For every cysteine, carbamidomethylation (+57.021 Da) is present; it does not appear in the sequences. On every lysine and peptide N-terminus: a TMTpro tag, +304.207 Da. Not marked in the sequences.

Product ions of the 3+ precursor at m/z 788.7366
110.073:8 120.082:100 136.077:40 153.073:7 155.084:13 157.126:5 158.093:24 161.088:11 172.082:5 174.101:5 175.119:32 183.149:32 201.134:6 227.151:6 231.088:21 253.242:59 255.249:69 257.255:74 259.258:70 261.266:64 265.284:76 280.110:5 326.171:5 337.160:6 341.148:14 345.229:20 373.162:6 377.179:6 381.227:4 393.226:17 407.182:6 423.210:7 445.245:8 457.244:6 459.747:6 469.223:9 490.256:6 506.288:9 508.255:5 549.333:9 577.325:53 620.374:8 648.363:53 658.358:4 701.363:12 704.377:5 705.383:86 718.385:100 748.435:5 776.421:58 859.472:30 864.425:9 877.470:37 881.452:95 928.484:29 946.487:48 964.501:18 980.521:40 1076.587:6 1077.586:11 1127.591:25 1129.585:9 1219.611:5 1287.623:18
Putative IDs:
- SGGAAGATSLCFVYPLDFAR (99%)
PTMs: only the fixed ones
Calculated mass: 2363.1905 Da
Matched intensity: 55%
Cleavages seen: 15 of 19
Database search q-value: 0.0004
Observed mass: 2363.188 Da
Order not shown by the fragments: S1-G3, P15-L16, F18-A19
What each peak is:
110.073 8 ?
120.082 100 immonium F
136.077 40 immonium Y
153.073 7 ?
155.084 13 ?
157.126 5 ?
158.093 24 y1-NH3
161.088 11 ?
172.082 5 ?
174.101 5 ?
175.119 32 y1
183.149 32 ?
201.134 6 ?
227.151 6 ?
231.088 21 ?
253.242 59 ?
255.249 69 ?
257.255 74 ?
259.258 70 ?
261.266 64 ?
265.284 76 ?
280.110 5 ?
326.171 5 PLD internal
337.160 6 ?
341.148 14 ?
345.229 20 ?
373.162 6 ?
377.179 6 ?
381.227 4 ?
393.226 17 y3
407.182 6 ?
423.210 7 ?
445.245 8 ?
457.244 6 ?
459.747 6 ?
469.223 9 ?
490.256 6 ?
506.288 9 b3
508.255 5 y4
549.333 9 a4
577.325 53 b4
620.374 8 ?
648.363 53 b5
658.358 4 ?
701.363 12 y6-NH3
704.377 5 ?
705.383 86 b6
718.385 100 y6
748.435 5 ?
776.421 58 b7
859.472 30 ?
864.425 9 y7-NH3
877.470 37 b8
881.452 95 y7
928.484 29 ?
946.487 48 b9-H2O
964.501 18 b9
980.521 40 y8
1076.587 6 ?
1077.586 11 b10
1127.591 25 y9
1129.585 9 ?
1219.611 5 b11-H2O
1287.623 18 y10

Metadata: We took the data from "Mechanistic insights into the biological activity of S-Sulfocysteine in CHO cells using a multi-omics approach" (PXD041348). Source organism: Cricetulus griseus. Recorded for this sample: run type: fraction series; strain: CHO-K1 GS; material: cells; extract: tryptic peptides, high pH reversed-phase fraction; fraction: fraction 4. Proteolytic enzyme: trypsin. Note that the instrument was timsTOF Pro.